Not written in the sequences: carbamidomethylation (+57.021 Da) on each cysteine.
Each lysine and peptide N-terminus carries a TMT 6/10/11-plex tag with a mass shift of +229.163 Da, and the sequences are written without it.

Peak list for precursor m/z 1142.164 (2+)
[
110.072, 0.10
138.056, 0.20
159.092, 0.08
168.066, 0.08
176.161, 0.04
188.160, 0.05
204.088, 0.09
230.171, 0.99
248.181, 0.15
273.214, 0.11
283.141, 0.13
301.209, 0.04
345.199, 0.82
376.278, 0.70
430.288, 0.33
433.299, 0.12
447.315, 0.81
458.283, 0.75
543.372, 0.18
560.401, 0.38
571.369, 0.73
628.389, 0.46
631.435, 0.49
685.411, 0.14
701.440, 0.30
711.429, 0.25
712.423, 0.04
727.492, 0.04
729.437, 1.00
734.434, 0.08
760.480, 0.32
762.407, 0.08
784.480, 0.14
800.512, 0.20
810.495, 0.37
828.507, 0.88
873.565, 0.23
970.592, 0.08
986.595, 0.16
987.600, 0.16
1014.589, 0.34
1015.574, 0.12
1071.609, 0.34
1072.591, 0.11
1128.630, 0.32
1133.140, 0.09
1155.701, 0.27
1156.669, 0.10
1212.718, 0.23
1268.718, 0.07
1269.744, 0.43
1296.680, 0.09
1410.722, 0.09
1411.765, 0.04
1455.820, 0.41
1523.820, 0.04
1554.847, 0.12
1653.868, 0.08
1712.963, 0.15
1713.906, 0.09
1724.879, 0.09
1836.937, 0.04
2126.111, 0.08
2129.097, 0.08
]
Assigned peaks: [(376.278, "y1 +K"), (447.315, "y2 +A"), (560.401, "y3 +I"), (631.435, "y4 +A"), (760.480, "y5 +E"), (873.565, "y6 +L"), (987.600, "y7 +N"), (1155.701, "y9 +PA"), (1212.718, "y10 +G"), (1269.744, "y11 +G"), (1455.820, "y12 +W"), (1712.963, "y15 +GTV"), (345.199, "b1 +D"), (458.283, "b2 +L"), (571.369, "b3 +L"), (628.389, "b4 +G"), (729.437, "b5 +T"), (828.507, "b6 +V"), (1014.589, "b7 +W"), (1071.609, "b8 +G"), (1128.630, "b9 +G"), (711.429, "b5-H2O"), (810.495, "b6-H2O"), (430.288, "a2"), (543.372, "a3"), (701.440, "a5"), (800.512, "a6"), (986.595, "a7"), (283.141, "int(PAN)"), (159.092, "immonium W"), (230.171, "intact tag")]
Suggested sequence: DLLGTVWGGPANLEAIAK (near certain)
Modified residues: only the fixed ones; Formula: C99[13C]8H173N23[15N]2O29; Monoisotopic mass: 2282.3040 Da; Bonds covered: 16 of 17; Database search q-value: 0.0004; Protein's organism: Homo sapiens

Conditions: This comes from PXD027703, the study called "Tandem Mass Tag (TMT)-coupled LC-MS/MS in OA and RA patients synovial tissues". Sample origin: Homo sapiens. Conditions of this sample: run type: fraction series; material: synovial tissue; mixed groups: rheumatoid arthritis pools and osteoarthritis pools; extract: high pH reversed-phase peptide fraction. The sample was digested using trypsin. Run on Q Exactive, fragmented with HCD.